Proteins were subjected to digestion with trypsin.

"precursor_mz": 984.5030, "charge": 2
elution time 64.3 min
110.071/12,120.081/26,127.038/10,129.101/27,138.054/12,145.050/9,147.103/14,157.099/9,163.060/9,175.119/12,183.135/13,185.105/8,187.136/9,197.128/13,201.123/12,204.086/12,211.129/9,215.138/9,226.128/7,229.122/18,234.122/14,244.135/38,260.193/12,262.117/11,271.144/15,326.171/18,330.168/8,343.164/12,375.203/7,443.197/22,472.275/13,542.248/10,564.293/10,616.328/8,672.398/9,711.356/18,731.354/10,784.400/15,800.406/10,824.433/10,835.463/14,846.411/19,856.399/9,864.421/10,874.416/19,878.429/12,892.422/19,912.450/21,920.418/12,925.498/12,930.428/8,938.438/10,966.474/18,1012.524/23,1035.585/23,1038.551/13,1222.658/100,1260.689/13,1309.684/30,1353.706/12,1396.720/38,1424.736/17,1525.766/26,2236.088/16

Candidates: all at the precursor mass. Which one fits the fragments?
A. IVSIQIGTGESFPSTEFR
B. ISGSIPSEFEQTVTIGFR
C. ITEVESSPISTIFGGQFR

Best fit: C

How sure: 99%
Peak identities:
  120.081 immonium F
  175.119 y1+
  197.128 b2-H2O+
  215.138 b2+
  262.117 internal FGG
  326.171 b3-H2O+
  330.168 internal TEV
  375.203 internal IFGG
  564.293 y5+
  711.356 y6+
  824.433 y7+
  925.498 y8+
  1012.524 y9+
  1222.658 y11+
  1309.684 y12+
  1396.720 y13+
  1525.766 y14+